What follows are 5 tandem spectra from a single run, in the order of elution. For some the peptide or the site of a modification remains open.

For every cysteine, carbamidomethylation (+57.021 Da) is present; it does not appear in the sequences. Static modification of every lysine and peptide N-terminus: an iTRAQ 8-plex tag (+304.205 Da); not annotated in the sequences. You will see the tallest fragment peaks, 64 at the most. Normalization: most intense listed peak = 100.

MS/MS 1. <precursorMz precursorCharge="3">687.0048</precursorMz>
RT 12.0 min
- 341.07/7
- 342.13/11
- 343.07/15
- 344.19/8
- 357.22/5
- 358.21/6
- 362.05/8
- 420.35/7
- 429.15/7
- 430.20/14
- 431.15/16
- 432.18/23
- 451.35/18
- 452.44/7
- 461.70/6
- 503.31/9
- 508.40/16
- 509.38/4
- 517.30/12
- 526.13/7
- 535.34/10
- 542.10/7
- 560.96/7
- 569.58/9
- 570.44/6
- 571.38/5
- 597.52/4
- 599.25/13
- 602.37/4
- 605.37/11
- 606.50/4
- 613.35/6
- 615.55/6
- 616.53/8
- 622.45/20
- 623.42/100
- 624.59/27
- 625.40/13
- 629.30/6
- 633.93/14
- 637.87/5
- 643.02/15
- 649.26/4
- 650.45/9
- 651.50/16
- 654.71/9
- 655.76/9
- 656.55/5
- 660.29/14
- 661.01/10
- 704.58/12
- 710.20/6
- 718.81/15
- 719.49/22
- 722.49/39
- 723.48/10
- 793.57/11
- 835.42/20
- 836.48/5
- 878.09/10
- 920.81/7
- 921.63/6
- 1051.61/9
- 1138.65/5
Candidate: DDDGQSESQAVN(+0.98)GK [0.98]
Calculated mass: 2057.9963 Da
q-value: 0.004
Observed mass: 2057.993 Da
Order taken from the database: G4-Q5
Ion assignments: 362.05 [y4 2+] | 420.35 [b1] | 451.35 [y1] | 452.44 [y1 isotope] | 508.40 [y2] | 509.38 [y2 isotope] | 517.30 [b2-H2O or b7-H2O 2+] | 535.34 [b2] | 569.58 [y8 2+] | 605.37 [y3-H2O] | 606.50 [y3-H2O isotope] | 623.42 [y3] | 624.59 [y3 isotope] | 633.93 [b9 2+] | 650.45 [b3] | 660.29 [b10-H2O 2+] | 718.81 [b11 2+] | 722.49 [y4] | 723.48 [y4 isotope] | 793.57 [y5] | 835.42 [b5] | 836.48 [b5 isotope] | 1051.61 [b7] | 1138.65 [b8]

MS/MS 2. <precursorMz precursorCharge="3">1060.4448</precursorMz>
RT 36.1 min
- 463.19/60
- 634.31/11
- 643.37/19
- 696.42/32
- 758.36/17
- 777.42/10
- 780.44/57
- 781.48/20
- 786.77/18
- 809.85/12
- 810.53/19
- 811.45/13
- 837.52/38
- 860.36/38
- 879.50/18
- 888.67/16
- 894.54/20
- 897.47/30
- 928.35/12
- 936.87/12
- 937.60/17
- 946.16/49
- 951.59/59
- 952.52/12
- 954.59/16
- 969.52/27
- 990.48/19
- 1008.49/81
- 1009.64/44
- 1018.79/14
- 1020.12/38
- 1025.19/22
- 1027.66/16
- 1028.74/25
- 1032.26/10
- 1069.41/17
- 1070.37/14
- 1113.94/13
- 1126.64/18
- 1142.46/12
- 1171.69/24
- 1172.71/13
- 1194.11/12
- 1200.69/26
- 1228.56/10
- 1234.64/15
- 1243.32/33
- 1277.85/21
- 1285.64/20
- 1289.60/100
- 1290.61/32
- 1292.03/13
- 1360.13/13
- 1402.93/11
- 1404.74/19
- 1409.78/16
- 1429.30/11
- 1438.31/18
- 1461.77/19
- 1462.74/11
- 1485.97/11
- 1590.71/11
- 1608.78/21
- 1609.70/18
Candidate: GGGGYGGSGDGYN(+0.98)GFGNDGGYGGGGPGYSGGSR [0.80]; or GGGGYGGSGDGYNGFGN(+0.98)DGGYGGGGPGYSGGSR [0.10]
Observed mass: 3178.313 Da
Ion assignments for the first candidate: 463.19 [y5] | 643.37 [y15 2+] | 696.42 [b5] | 777.42 [y18-H2O 2+] | 780.44 [y8] | 781.48 [y8 isotope] | 786.77 [y18 2+] | 810.53 [b7] | 837.52 [y9] | 879.50 [b8-H2O or y20-H2O 2+] | 888.67 [y20 2+] | 894.54 [y10] | 897.47 [b8] | 946.16 [y21 2+] | 951.59 [y11] | 952.52 [y11 isotope] | 954.59 [b9] | 990.48 [y12-H2O] | 1008.49 [y12] | 1009.64 [y12 isotope] | 1027.66 [y22 2+] | 1126.64 [b11] | 1171.69 [y13] | 1172.71 [y13 isotope] | 1200.69 [b25 2+] | 1228.56 [y14] | 1277.85 [b27 2+] | 1285.64 [y15] | 1289.60 [b12] | 1290.61 [b12 isotope] | 1402.93 [b29 2+] | 1404.74 [b13] | 1409.78 [y32 2+] | 1461.77 [b14] | 1462.74 [b14 isotope] | 1590.71 [b15-H2O] | 1608.78 [b15] | 1609.70 [b15 isotope]

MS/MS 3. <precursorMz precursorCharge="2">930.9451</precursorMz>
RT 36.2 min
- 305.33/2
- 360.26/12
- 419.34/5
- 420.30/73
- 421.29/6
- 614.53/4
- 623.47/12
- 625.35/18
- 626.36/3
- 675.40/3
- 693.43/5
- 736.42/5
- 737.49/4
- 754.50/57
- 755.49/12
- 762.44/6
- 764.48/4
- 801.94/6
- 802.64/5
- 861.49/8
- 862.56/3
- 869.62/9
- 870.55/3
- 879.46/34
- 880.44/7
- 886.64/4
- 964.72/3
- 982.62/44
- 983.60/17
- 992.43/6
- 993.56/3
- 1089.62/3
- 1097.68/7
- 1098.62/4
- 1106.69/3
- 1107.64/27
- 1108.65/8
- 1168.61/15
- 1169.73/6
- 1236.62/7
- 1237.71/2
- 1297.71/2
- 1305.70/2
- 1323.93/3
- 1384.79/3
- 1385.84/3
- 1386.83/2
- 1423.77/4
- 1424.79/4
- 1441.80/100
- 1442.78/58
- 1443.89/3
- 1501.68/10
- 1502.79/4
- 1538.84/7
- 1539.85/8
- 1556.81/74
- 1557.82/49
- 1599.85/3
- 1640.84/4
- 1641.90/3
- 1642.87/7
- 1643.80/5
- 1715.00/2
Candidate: N(+0.98)GSEADIDESLYSR [0.98]
Calculated mass: 1859.8692 Da
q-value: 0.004
Observed mass: 1859.876 Da
Order taken from the database: S10-Y12, S13-R14
Ion assignments: 420.30 [b1] | 421.29 [b1 isotope] | 625.35 [y5] | 626.36 [y5 isotope] | 675.40 [b4-H2O] | 693.43 [b4] | 754.50 [y6] | 755.49 [y6 isotope] | 764.48 [b5] | 861.49 [b6-H2O] | 869.62 [y7] | 870.55 [y7 isotope] | 879.46 [b6] | 880.44 [b6 isotope] | 982.62 [y8] | 983.60 [y8 isotope] | 992.43 [b7] | 993.56 [b7 isotope] | 1089.62 [b8-H2O] | 1097.68 [y9] | 1098.62 [y9 isotope] | 1107.64 [b8] | 1108.65 [b8 isotope] | 1168.61 [y10] | 1169.73 [y10 isotope] | 1236.62 [b9] | 1237.71 [b9 isotope] | 1297.71 [y11] | 1305.70 [b10-H2O] | 1384.79 [y12] | 1385.84 [y12 isotope] | 1423.77 [y13-H2O] | 1424.79 [y13-NH3] | 1441.80 [y13] | 1442.78 [y13 isotope] | 1599.85 [b12]

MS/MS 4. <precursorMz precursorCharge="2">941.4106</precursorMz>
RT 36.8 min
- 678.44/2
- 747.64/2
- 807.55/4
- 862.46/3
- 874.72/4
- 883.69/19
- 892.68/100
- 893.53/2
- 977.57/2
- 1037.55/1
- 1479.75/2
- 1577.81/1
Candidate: GSGTAS(+79.97)DDEFENLR [0.45]; or GS(+79.97)GTASDDEFENLR [0.35]
Observed mass: 1880.807 Da
Ion assignments for the first candidate: 747.64 [b6-H3PO4] | 807.55 [y6] | 862.46 [b7-H3PO4] | 892.68 [precursor-H3PO4 2+] | 977.57 [b8-H3PO4] | 1037.55 [y8] | 1577.81 [b12-NH3]

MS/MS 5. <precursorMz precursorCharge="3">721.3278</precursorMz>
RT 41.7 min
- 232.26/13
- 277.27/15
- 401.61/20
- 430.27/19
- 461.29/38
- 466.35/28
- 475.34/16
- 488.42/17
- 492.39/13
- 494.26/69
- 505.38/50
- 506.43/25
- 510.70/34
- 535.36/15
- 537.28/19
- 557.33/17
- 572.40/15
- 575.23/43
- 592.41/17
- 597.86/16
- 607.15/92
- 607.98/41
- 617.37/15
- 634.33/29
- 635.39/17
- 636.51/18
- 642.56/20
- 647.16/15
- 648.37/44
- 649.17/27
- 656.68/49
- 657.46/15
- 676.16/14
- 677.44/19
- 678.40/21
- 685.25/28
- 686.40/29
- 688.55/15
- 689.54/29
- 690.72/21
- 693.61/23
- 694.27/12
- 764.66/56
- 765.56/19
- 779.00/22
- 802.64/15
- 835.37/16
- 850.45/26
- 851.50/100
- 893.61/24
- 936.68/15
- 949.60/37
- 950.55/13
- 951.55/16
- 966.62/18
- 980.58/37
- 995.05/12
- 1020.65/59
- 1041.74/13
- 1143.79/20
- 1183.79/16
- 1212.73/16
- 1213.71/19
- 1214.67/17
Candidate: TVCVEM(+15.99)GDVESPFENQ with an M+1 precursor [0.50]
Observed mass: 2160.962 Da (M+1 peak)
Ion assignments: 505.38 [b2] | 537.28 [y4] | 597.86 [b8-H2O 2+] | 607.15 [b8 2+] | 617.37 [y5-NH3] | 634.33 [y5] | 656.68 [b9 2+] | 764.66 [b11 2+ or b4] | 850.45 [y7] | 893.61 [b5] | 949.60 [y8] | 950.55 [y8 isotope] | 1212.73 [b8]

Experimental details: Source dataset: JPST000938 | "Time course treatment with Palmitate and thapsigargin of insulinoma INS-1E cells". Taxon: Rattus rattus. Sample details: material: INS-1E insulinoma cells; strain: INS-1E. The proteins had been digested by trypsin. The peptide ions were fragmented by CID; the mass spectrometer was LTQ Orbitrap Velos. The fragment scans are low resolution (about ±0.5 m/z).